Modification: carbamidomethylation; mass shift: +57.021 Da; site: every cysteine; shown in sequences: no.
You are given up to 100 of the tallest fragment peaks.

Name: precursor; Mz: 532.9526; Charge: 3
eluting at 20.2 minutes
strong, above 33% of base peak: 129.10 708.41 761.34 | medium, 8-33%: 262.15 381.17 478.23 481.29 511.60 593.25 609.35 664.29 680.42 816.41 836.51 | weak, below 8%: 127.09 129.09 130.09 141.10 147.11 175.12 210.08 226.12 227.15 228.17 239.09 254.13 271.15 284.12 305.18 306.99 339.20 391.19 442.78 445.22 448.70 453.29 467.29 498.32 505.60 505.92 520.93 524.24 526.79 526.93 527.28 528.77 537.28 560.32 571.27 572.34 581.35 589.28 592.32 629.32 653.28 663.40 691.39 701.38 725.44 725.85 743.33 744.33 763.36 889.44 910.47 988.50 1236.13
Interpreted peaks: 175.12 -> y1 | 228.17 -> int(VK) | 254.13 -> b2-NH3 | 262.15 -> y2 | 271.15 -> b2 | 284.12 -> int(PAD) | 305.18 -> b5(2+) | 339.20 -> int(PIQ) | 381.17 -> y7(2+) | 391.19 -> y3 | 445.22 -> y8(2+) | 453.29 -> a4 | 467.29 -> b8(2+) | 478.23 -> y4 | 481.29 -> b4 | 527.28 -> parent-NH3(3+) | 560.32 -> b10(2+) | 581.35 -> a5 | 592.32 -> b5-NH3 | 593.25 -> y5 | 609.35 -> b5 | 664.29 -> y6 | 680.42 -> a6 | 691.39 -> b6-NH3 | 708.41 -> b6 | 743.33 -> y7-H2O | 761.34 -> y7 | 836.51 -> b7 | 889.44 -> y8 | 988.50 -> y9
Match: (+43.01)-ARPIQVKPADSESR (prob. 0.99)
PTMs: carbamylation on the N-terminus; Elemental formula: C66H113N23O23; Monoisotopic mass: 1595.8380 Da; Mass error: -1.2 ppm; Share of listed intensity explained: 71%; Species: Homo sapiens; Neutral mass: 1595.836 Da; Stretches of unproven order: A1-R2, P3-I4

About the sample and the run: The sample was obtained from Homo sapiens. The peptide ions were fragmented by HCD.